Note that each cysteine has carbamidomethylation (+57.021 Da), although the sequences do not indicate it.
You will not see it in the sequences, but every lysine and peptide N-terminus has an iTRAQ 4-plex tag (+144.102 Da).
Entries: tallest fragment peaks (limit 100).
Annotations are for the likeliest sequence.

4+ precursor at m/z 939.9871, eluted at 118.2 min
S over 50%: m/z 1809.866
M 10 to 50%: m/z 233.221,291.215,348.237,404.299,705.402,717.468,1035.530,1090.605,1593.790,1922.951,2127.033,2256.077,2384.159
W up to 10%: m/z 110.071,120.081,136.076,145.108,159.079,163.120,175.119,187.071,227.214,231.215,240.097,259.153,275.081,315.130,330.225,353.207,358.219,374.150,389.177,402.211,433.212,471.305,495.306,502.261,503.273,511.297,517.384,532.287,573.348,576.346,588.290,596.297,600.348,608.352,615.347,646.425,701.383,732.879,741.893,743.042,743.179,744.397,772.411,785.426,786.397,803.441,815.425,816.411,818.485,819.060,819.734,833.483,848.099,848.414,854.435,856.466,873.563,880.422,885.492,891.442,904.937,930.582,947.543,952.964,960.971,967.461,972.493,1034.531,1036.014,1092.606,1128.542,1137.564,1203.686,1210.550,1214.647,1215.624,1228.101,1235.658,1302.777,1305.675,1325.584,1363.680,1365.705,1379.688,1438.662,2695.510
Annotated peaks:
  120.081 immonium F
  145.108 whole tag
  187.071 GE internal
  259.153 b2
  275.081 CGG internal
  291.215 y1
  315.130 GEQ internal
  330.225 a3
  358.219 b3
  374.150 CGGV internal
  404.299 y2
  433.212 DLFG internal
  471.305 b4
  517.384 y3
  600.348 b5
  646.425 y4
  717.468 y5
  732.879 b12++
  873.563 y7
  930.582 y8
  952.964 b16-H2O++
  1035.530 b17++
  1090.605 y9
  1128.542 b19++
  1203.686 y10
  1228.101 b21++
  1302.777 y11
  1363.680 b11
  1593.790 b13
  1809.866 b15
  1922.951 b16
  2127.033 b18
  2256.077 b19
  2384.159 b20
Proposed peptides:
- GGVIETTFREETETDLFGEQAVLCGGVAELIK - almost certain, 99%
Calculated mass: 3755.9171 Da
Precursor mass error: +0.6 ppm
Explained intensity: 60%
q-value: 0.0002
Protein: Ketol-acid reductoisomerase (NADP(+)) (ilvC, Q5F7E5)
Taxon: Neisseria gonorrhoeae

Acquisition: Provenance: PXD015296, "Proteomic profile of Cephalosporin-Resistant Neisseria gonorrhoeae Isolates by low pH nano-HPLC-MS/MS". Origin (species): Neisseria gonorrhoeae. Peptides were generated by digestion with trypsin. The data come from Q Exactive.